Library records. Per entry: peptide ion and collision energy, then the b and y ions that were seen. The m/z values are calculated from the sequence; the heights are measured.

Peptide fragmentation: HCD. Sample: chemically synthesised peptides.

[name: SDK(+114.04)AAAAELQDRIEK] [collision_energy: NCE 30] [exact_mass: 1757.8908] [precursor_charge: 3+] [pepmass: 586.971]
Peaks
147.113 [13%] = y1
203.066 [8%] = b2
273.174 [6%] = y4 2+
276.155 [5%] = y2
365.180 [1%] = b7 2+
389.239 [2%] = y3
394.717 [2%] = y6 2+
445.204 [18%] = b3
451.259 [11%] = y7 2+
515.780 [6%] = y8 2+
545.341 [7%] = y4
551.299 [18%] = y9 2+
586.817 [35%] = y10 2+
622.336 [61%] = y11 2+
657.854 [100%] = y12 2+
660.367 [11%] = y5
685.837 [1%] = b12 2+
729.353 [4%] = b7
742.379 [1%] = b13 2+
778.923 [26%] = y13 2+
788.426 [21%] = y6
806.900 [1%] = b14 2+
836.437 [3%] = y14 2+
858.395 [6%] = b8
901.510 [15%] = y7
1030.553 [8%] = y8
1101.590 [5%] = y9
1172.627 [4%] = y10
1243.664 [2%] = y11
$$$$

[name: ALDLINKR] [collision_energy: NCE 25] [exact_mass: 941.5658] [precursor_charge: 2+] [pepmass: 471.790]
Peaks
175.119 [10%] = y1
185.128 [53%] = b2
300.155 [58%] = b3
303.214 [5%] = y2
322.216 [25%] = y5 2+
379.730 [83%] = y6 2+
413.239 [18%] = b4
417.257 [35%] = y3
436.272 [54%] = y7 2+
526.324 [3%] = b5
530.341 [49%] = y4
643.425 [29%] = y5
758.452 [100%] = y6
871.536 [2%] = y7
$$$$

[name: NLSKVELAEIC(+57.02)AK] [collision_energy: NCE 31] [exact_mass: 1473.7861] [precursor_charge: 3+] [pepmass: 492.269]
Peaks
147.113 [7%] = y1
218.150 [18%] = y2
228.134 [2%] = b2
246.136 [1%] = y4 2+
271.668 [1%] = b5 2+
336.190 [5%] = b6 2+
346.176 [2%] = y6 2+
378.181 [53%] = y3
392.732 [3%] = b7 2+
402.718 [2%] = y7 2+
443.261 [12%] = b4
491.265 [72%] = y4
492.772 [1%] = b9 2+
542.330 [11%] = b5
580.821 [3%] = y10 2+
620.307 [91%] = y5
624.337 [3%] = y11 2+
629.329 [2%] = b11 2+
671.372 [44%] = b6
680.879 [2%] = y12 2+
691.344 [100%] = y6
784.456 [20%] = b7
804.428 [24%] = y7
855.493 [5%] = b8
933.471 [12%] = y8
984.536 [3%] = b9
1032.539 [8%] = y9
$$$$

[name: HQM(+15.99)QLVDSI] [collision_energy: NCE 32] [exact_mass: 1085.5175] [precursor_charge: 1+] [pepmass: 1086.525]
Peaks
266.125 [100%] = b2
413.160 [21%] = b3
433.229 [3%] = y4
541.219 [48%] = b4
546.313 [6%] = y5
654.303 [80%] = b5
674.372 [7%] = y6
753.371 [58%] = b6
821.407 [5%] = y7
868.398 [48%] = b7
949.466 [5%] = y8
955.430 [15%] = b8
$$$$